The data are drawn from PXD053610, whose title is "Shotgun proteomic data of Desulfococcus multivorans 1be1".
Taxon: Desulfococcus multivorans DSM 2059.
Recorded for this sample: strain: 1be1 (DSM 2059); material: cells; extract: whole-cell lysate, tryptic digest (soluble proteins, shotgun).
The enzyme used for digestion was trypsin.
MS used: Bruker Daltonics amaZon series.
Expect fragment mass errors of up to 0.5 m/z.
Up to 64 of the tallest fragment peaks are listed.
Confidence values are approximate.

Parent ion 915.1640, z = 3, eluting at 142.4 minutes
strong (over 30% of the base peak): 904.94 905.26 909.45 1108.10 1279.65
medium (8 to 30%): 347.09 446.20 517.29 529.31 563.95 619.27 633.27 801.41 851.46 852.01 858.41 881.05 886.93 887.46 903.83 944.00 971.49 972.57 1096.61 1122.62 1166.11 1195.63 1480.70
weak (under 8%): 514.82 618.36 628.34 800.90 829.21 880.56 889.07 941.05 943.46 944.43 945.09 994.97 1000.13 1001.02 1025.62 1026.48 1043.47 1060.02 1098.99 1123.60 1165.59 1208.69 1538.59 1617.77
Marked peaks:
- 529.31: b_5
- 563.95: y_11^2
- 628.34: y_6
- 801.41: y_15^2
- 851.46: y_16^2
- 858.41: b_8
- 886.93: y_17^2
- 909.45: prec-18^3
- 944.00: y_18^2
- 971.49: b_9
- 994.97: b_19^2
- 1000.13: y_19^2
- 1025.62: b_10-17
- 1108.10: y_21^2
- 1122.62: b_21^2
- 1166.11: y_22^2
- 1279.65: y_24^2
- 1617.77: b_15
ID: GKDLDSELLATEETDGVTLKKPIATV (0.99)
Modifications: none
Elemental formula: C119H203N29O44
Calculated mass: 2742.4539 Da
Matched intensity: 54%
Bonds covered: 12 of 25
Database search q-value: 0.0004
Protein match: Adenylylsulfate reductase, beta subunit (dsmv_0619, S7UPH6)
Species: Desulfococcus multivorans
Neutral mass: 2742.470 Da